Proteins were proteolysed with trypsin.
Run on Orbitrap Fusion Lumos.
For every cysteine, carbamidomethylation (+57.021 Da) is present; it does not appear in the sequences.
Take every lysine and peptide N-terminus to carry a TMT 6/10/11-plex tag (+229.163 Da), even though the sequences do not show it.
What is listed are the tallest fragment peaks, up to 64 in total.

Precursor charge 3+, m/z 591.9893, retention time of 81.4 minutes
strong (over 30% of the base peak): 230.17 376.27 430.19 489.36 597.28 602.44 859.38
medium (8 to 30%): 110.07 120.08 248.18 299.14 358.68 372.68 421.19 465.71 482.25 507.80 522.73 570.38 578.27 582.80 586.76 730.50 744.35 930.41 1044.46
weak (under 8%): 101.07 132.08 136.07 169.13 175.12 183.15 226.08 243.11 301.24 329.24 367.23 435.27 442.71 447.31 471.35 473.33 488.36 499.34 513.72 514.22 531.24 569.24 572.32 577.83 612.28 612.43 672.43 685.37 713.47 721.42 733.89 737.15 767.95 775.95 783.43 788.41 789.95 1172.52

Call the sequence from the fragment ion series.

Precursor (3+) at m/z 591.9893: neutral mass 1772.946 Da.

y series (read from the C-terminus; start 19.018, water plus a proton):
y1 376.27: +357.25 = K(+229.16)
y2 489.36: +113.09 = L/I
y3 602.44: +113.08 = L/I
y4 730.50: +128.06 = Q
Beyond the last y ion, up to the whole peptide (MH+): 1043.45 = an unresolved gap

Starting from a proton (1.007), the b series reads from the N-terminus:
b1 367.23: +366.22 = H with the terminal +229.16
b2 482.25: +115.02 = D
b3 597.28: +115.03 = D
b4 744.35: +147.07 = F
b5 859.38: +115.03 = D
b6 930.41: +71.03 = A
b7 1044.46: +114.05 = N
b8 1172.52: +128.06 = Q
From the last b ion to the whole peptide (MH+, less water): 583.42 = an unresolved gap

The matching sequence is HDDFDANQLLK, which has a calculated mass of 1772.946 Da. Caveat: nothing in these steps tells L from I.

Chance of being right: 99%
Fragment annotation:
Q immonium: 101.07
H immonium: 110.07
F immonium: 120.08
cleaved tag: 230.17
int NQ: 243.11
b3++: 299.14
b1: 367.23
b4++: 372.68
y1: 376.27
b5-H2O++: 421.19
b5++: 430.19
b6++: 465.71
y2-H2O: 471.35
b2: 482.25
y2: 489.36
b7-H2O++: 513.72
b7-NH3++: 514.22
b7++: 522.73
b8++: 586.76
b3: 597.28
y3: 602.44
y4-NH3: 713.47
y4: 730.50
b4: 744.35
b5: 859.38
b6: 930.41
b7: 1044.46
b8: 1172.52